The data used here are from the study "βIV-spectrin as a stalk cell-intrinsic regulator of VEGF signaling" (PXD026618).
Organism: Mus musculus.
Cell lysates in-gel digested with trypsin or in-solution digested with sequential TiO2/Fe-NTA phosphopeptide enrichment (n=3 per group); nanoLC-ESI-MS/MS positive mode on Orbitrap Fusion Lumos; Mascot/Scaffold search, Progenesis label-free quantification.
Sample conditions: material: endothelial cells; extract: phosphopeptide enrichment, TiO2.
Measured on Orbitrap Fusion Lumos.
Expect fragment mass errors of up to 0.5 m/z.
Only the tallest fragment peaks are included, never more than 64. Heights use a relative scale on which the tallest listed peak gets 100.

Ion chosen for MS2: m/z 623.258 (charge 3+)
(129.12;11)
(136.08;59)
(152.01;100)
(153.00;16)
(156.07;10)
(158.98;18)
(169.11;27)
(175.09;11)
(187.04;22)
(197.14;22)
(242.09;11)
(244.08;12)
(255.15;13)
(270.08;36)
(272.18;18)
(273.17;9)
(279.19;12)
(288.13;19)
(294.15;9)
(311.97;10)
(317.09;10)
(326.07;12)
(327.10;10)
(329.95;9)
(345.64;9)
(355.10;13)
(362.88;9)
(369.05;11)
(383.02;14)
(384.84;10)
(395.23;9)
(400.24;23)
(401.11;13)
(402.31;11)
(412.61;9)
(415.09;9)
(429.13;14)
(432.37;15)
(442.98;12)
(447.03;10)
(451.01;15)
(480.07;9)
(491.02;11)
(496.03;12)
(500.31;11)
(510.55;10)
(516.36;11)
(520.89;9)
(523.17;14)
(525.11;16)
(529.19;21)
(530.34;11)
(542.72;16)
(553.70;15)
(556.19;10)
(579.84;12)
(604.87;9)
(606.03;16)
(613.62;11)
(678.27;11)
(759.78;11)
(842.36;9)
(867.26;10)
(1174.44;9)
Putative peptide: DATIPVESDT(+79.97)DDEGAPR 0.55 or DATIPVES(+79.97)DTDDEGAPR 0.45
Same sequence; the site is what is uncertain.
Identified fragments (top candidate):
158.98	a2
175.09	y1
187.04	b2
255.15	y2-NH3
270.08	b3-H2O
272.18	y2
288.13	b3
400.24	y4
529.19	y5
842.36	y8-H3PO4